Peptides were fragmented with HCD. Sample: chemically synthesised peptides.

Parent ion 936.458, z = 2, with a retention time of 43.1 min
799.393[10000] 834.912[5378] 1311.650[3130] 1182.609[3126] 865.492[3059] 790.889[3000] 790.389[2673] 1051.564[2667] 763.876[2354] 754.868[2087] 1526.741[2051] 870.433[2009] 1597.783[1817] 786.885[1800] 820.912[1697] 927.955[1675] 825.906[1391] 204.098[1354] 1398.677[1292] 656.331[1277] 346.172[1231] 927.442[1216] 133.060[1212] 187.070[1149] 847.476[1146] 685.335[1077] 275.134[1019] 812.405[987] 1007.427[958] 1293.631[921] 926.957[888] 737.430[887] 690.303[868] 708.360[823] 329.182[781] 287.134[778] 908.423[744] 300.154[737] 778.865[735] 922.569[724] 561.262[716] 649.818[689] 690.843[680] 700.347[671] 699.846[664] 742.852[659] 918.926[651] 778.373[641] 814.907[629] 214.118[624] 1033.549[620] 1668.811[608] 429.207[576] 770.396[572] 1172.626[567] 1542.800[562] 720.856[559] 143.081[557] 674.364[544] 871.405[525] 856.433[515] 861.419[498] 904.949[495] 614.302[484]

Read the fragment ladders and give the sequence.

The precursor's neutral mass is 1870.901 Da, given m/z 936.458 and charge 2+.

For the y series, read from the C-terminus and start from water plus a proton (19.018):
y1 133.060: +114.042 = N
y2 204.098: +71.038 = A
y3 275.134: +71.036 = A
y4 346.172: +71.038 = A
y6 561.262: +215.090 = a gap that may be N + T, or Q + S (this step gives no order)
y7 690.303: +129.041 = E
y9 1007.427: +317.124 = a gap that may be M + W (this step gives no order)
Whole peptide (MH+) minus the last y ion: 864.48 = a gap, not read here

In the b series, reading runs from the N-terminus and begins at a proton (1.007):
b(n) 187.070: +186.063 = a gap that may be W, or A + D, or E + G (this step gives no order)
b(n) 300.154: +113.084 = L/I
b(n) 737.430: +437.276 = a gap, not read here
b(n) 865.492: +128.062 = Q
b(n) 1051.564: +186.072 = W
b(n) 1182.609: +131.045 = M
b(n) 1311.650: +129.041 = E
b(n) 1398.677: +87.027 = S
b(n) 1526.741: +128.064 = Q
b(n) 1597.783: +71.042 = A
b(n) 1668.811: +71.028 = A
MH+ less water exceeds the last b ion by 185.09, corresponding to a gap that may be A + N, or G + Q (this step gives no order)

So far the sequence reads <gap 186.063>L<gap 437.276>QWMESQAAAN, with masses in place of the unread parts. L stands for leucine or isoleucine, which have the same mass.

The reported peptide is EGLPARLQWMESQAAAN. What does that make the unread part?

186.063 Da is EG, whose residues add up to 186.064.
437.276 Da is PARL, whose residues add up to 437.275.
The whole peptide comes to 1870.900 Da, against 1870.901 measured.

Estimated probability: 0.99
Peak identities: 133.060 = y1; 204.098 = y2; 275.134 = y3; 346.172 = y4; 561.262 = y6; 690.303 = y7; 1007.427 = y9; 786.885 = y14^2; 187.070 = b2; 300.154 = b3; 737.430 = b7; 865.492 = b8; 1051.564 = b9; 1182.609 = b10; 1311.650 = b11; 656.331 = b11^2; 1398.677 = b12; 699.846 = b12^2; 1526.741 = b13; 763.876 = b13^2; 1597.783 = b14; 799.393 = b14^2; 1668.811 = b15; 834.912 = b15^2; 870.433 = b16^2; 778.373 = y14-17^2; 847.476 = b8-18; 1033.549 = b9-18; 1293.631 = b11-18; 690.843 = b12-18^2; 754.868 = b13-18^2; 790.389 = b14-18^2; 790.889 = b14-17^2; 825.906 = b15-18^2; 861.419 = b16-18^2; 927.442 = precursor-18^2; 927.955 = precursor-17^2; 143.081 = int AA; 214.118 = int AAA; 287.134 = int SQA; 700.347 = b12^2 M+1